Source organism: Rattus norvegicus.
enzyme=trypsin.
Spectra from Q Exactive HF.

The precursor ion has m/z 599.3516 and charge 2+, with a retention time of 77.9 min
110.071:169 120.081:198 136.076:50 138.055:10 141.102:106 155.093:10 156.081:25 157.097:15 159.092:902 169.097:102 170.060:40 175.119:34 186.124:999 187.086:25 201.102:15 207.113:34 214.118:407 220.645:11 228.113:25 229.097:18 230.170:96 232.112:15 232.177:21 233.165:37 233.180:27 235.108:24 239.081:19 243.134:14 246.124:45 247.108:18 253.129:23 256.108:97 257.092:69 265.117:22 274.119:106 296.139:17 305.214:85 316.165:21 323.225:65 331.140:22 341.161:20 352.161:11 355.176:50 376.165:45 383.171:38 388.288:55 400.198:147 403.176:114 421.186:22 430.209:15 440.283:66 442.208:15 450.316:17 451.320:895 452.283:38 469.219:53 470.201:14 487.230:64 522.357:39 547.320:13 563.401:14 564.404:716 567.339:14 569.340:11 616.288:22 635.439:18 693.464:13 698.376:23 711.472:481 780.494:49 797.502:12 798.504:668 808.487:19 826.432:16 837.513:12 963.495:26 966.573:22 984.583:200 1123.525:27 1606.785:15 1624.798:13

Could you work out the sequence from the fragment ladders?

Converting the precursor at m/z 599.3516 (2+) to neutral mass gives 1196.689 Da.

From a start of water plus a proton (19.018), the y ions read from the C-terminal end:
y1 451.320: +432.302 = K(+304.21)
y2 564.404: +113.084 = L/I
y3 711.472: +147.068 = F
y4 798.504: +87.032 = S
y5 984.583: +186.079 = W
MH+ - last y ion: 213.11 = maybe G + R, or N + V; order not shown

The b ladder begins at 1.007 (a proton) and is read from the N-terminus:
b2 214.118: +213.111 = maybe G + R, or N + V; order not shown
b3 400.198: +186.080 = W
b4 487.230: +87.032 = S
Last b -> MH+ - H2O (whole peptide): 692.46 = a gap (residues unknown)

Reading, N- to C-terminus: {213.111}WSFLK[+304.2071] (unresolved stretches are given as masses). I and L are not distinguished.

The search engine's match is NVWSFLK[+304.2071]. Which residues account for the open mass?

Gap 213.111 -> NV (213.111)
The whole peptide comes to 1196.688 Da, against 1196.689 measured.

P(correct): 0.98
Matched peaks:
y1 451.320
y2 564.404
y3 711.472
y4 798.504
y5 984.583
b2 214.118
b3 400.198
b4 487.230
y3-H2O 693.464
y4-H2O 780.494
y5-H2O 966.573
b3-NH3 383.171
b4-H2O 469.219
b4-NH3 470.201
b5-H2O 616.288
a2 186.124
internal-SF-CO 207.113
internal-SF 235.108
internal-WS-CO 246.124
internal-WS-H2O 256.108
internal-WS 274.119
internal-WSF-H2O 403.176
internal-WSF 421.186
imm F 120.081
imm W 159.092
cleaved tag 305.214